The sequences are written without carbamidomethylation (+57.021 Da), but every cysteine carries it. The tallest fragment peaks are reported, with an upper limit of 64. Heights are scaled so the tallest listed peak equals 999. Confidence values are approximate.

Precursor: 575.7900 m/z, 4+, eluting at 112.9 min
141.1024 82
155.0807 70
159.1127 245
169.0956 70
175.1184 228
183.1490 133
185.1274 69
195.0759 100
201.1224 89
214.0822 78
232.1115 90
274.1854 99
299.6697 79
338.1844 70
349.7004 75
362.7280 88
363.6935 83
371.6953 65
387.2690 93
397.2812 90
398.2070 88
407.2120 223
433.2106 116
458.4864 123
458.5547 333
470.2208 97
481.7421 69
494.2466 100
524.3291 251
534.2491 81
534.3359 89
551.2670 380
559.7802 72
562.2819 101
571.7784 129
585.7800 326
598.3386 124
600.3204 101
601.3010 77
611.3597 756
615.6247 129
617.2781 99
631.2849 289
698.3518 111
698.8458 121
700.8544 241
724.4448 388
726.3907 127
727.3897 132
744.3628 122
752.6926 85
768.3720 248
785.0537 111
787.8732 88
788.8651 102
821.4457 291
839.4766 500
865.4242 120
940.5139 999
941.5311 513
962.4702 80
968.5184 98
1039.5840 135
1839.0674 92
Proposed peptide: RKPTDGASSSNCVTDISHLVR (99%)
Formula: C93H158N32O34S; Calculated mass: 2299.1339 Da; Error: -1.3 ppm; Cleavages seen: 15 of 20; Protein match: Nuclear autoantigenic sperm protein (NASP, P49321); Protein positions: 697-717; Organism: Homo sapiens; Measured neutral mass: 2299.131 Da
Peak assignments: 175.1184 y1+, 274.1854 y2+, 387.2690 y3+, 524.3291 y4+, 611.3597 y5+, 724.4448 y6+, 362.7280 y6++, 839.4766 y7+, 940.5139 y8+, 1039.5840 y9+, 600.3204 y10++, 700.8544 y12++, 744.3628 y13++, 787.8732 y14++, 598.3386 b5+, 299.6697 b5++, 726.3907 b7+, 363.6935 b7++, 407.2120 b8++, 494.2466 b10++, 551.2670 b11++, 631.2849 b12++, 788.8651 b15++, 398.2070 b8-H2O++, 201.1224 VT internal, 338.1844 ISH internal

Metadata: This sample is of Homo sapiens origin. Sample conditions: strain: U2OS; material: whole cell lysate; method: SILAC (light vs heavy arginine), Q Exactive Top10 DDA. MS/MS fragmentation: HCD.